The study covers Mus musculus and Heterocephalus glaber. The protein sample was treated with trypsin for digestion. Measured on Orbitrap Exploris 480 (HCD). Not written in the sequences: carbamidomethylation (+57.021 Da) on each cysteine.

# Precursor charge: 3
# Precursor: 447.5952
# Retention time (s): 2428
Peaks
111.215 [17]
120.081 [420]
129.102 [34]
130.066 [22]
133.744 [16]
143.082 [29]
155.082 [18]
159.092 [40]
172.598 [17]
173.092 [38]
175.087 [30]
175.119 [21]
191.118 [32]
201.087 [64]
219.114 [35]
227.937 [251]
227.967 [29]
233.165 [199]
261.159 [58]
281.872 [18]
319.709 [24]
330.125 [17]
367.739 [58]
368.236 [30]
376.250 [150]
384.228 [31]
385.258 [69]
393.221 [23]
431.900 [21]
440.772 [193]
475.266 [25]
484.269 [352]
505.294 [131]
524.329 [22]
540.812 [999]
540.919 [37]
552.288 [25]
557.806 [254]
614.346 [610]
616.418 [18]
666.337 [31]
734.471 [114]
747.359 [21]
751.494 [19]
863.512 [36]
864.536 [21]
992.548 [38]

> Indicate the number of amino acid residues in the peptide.
The peptide is 11 residues long.

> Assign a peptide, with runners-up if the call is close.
{"LFAEEPIRPRL": "firm"}

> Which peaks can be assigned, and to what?
120.08 imm. F
173.09 internal AE-CO
191.12 internal FA-CO
201.09 internal AE
219.11 internal FA
233.17 a2
261.16 b2
367.74 y6-NH3^2
376.25 y6^2
385.26 y3
440.77 y7^2
505.29 y8^2
524.33 y4-NH3
540.81 y9^2
614.35 y10^2
734.47 y6-NH3
751.49 y6
863.51 y7-NH3
992.55 y8-NH3

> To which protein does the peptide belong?
Nicotinate-nucleotide pyrophosphorylase [carboxylating] (GW7_11898, G5BYM3, Heterocephalus glaber), residues 380 to 390 (other genes whose proteins hold it: 1).

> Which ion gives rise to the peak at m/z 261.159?
m/z 261.159, ion b2, the first 2 residues (LF), charge 1+.

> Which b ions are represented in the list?
b2.

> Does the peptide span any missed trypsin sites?
1, after R10.